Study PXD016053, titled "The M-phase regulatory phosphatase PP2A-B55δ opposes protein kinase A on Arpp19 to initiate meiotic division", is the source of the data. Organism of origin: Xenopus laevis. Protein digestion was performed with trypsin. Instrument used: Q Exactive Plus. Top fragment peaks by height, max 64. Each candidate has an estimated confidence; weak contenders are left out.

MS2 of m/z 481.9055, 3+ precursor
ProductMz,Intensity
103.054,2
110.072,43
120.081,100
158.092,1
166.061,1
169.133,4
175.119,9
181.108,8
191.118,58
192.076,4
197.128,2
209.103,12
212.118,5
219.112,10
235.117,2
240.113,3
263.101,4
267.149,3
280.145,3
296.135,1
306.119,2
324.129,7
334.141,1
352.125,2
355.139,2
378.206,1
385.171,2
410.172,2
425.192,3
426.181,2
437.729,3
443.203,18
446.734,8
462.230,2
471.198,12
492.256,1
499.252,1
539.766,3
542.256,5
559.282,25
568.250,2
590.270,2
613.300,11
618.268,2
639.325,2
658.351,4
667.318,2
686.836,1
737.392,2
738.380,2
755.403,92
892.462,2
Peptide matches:
* AFFDAHPVPSAER | 0.99
PTMs: none
Mass error: +0.3 ppm
Matched intensity: 88%
Bond coverage: 9 of 12
Precursor neutral mass: 1442.695 Da
Annotated peaks:
120.081 → immonium F
755.403 → y7
191.118 → a2
110.072 → immonium H
559.282 → y5
209.103 → internal AH
471.198 → internal FDAH
613.300 → y11^2
219.112 → b2
175.119 → y1
181.108 → internal AH-CO
446.734 → y8^2
324.129 → internal DAH
542.256 → y5-NH3
658.351 → y6
263.101 → internal FD
169.133 → internal PV-CO
280.145 → y5^2
539.766 → y10^2
437.729 → y8-H2O^2
892.462 → y8
462.230 → y4
197.128 → internal PV
738.380 → y7-NH3
235.117 → internal HP
385.171 → internal PSAE
410.172 → internal FFD
737.392 → y7-H2O
686.836 → y12^2
334.141 → internal FDA
378.206 → y7^2
158.092 → y1-NH3